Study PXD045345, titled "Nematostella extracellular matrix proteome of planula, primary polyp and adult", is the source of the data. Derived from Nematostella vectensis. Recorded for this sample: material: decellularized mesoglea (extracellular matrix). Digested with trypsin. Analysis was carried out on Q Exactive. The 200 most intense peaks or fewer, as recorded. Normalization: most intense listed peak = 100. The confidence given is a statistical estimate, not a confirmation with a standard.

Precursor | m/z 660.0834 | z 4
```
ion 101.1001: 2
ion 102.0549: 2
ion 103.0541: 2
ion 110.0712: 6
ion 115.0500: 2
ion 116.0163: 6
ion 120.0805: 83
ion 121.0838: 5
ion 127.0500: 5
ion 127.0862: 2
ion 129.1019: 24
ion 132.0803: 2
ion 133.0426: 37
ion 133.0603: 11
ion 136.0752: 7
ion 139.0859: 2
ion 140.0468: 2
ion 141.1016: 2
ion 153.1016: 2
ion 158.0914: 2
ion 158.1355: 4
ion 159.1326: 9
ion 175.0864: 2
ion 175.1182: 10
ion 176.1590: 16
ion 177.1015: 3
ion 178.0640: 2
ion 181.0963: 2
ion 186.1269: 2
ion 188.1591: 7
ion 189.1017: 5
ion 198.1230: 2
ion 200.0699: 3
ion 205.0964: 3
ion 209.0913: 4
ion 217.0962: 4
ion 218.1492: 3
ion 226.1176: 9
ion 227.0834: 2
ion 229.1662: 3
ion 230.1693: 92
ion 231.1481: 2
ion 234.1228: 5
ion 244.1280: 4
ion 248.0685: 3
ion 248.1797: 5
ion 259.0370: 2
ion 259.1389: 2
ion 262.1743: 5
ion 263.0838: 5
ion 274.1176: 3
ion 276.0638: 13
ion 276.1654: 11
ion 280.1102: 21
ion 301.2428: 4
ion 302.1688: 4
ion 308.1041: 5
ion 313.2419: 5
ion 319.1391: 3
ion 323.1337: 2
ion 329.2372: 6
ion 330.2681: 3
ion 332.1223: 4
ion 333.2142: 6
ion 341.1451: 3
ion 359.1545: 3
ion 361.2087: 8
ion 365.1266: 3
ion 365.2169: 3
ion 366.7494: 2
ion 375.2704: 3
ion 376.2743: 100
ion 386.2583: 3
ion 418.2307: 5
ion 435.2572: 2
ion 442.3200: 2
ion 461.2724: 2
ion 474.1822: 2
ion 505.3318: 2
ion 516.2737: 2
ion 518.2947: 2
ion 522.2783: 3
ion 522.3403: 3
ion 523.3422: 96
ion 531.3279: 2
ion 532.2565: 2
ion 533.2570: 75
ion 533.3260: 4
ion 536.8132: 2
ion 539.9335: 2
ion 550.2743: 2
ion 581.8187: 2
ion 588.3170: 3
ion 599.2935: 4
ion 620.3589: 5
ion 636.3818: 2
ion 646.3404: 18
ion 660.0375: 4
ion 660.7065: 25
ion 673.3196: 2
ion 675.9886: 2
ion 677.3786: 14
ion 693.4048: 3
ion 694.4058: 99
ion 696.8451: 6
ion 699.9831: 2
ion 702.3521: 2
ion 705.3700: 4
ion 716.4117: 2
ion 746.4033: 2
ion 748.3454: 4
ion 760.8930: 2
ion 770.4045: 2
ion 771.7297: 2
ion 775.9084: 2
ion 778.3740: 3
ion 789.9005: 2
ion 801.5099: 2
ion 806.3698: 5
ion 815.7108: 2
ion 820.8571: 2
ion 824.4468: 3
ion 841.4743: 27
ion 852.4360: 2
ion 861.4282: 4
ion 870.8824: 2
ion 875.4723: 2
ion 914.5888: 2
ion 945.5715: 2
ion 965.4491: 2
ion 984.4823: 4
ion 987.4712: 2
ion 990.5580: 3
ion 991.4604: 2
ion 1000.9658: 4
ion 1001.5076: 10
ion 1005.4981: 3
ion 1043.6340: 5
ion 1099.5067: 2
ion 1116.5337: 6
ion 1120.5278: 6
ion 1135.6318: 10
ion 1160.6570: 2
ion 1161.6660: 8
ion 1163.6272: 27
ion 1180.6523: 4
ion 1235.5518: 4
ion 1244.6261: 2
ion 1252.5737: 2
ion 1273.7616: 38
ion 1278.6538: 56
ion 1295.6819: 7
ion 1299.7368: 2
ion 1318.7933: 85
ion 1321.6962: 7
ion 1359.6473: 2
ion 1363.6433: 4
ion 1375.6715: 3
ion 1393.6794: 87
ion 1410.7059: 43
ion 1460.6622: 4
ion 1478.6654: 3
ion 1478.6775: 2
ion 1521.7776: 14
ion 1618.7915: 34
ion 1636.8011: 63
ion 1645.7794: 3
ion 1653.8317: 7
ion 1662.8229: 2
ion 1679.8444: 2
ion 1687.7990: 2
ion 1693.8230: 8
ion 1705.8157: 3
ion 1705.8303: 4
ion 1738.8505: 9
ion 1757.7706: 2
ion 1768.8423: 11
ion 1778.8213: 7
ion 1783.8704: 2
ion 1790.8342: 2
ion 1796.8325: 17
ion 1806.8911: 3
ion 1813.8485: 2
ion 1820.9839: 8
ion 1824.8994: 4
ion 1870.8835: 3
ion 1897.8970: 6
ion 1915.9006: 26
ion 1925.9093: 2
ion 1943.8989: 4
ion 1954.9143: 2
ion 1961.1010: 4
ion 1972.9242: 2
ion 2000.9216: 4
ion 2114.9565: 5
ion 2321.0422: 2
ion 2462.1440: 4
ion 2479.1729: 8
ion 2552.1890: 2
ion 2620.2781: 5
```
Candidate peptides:
1. MGDLC(+57.02)K(+229.16)DDK(+229.16)DC(+57.02)FGNFK(+229.16) (90%)
Calculated monoisotopic mass: 2636.3006 Da | Bonds covered: 7 of 15 | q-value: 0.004 | Protein match: WAP domain-containing protein (NEMVEDRAFT_v1g113727, A7SCV5) | Residues: 297-312 | Organism: Nematostella vectensis | Precursor neutral mass: 2636.304 Da | Residues the ladder does not order: M1-K9
What each peak is:
- immonium F, 120.0805
- immonium F isotope, 121.0838
- immonium C(cam), 133.0426
- whole tag, 230.1693
- y2(2+), 262.1743
- internal-FGN, 319.1391
- internal-C(+57.02)FG, 365.1266
- y1, 376.2743
- y2-H2O, 505.3318
- y2, 523.3422
- internal-K(+229.16)DD, 588.3170
- y3-NH3, 620.3589
- y4-NH3, 677.3786
- y4, 694.4058
- internal-DLC(+57.02)K(+229.16), 746.4033
- internal-C(+57.02)K(+229.16)DD, 748.3454
- y5-NH3, 824.4468
- y5, 841.4743
- internal-K(+229.16)DDK(+229.16), 945.5715
- y6-NH3, 984.4823
- b13(2+), 1000.9658
- y6, 1001.5076
- y7-NH3, 1099.5067
- y7, 1116.5337
- y15-H2O(2+), 1244.6261
- b9, 1521.7776
- b10-H2O, 1618.7915
- b10, 1636.8011
- a11, 1768.8423
- b11-H2O, 1778.8213
- b11, 1796.8325
- a12, 1915.9006
- b12, 1943.8989
- a13, 1972.9242
- b13, 2000.9216
- b14, 2114.9565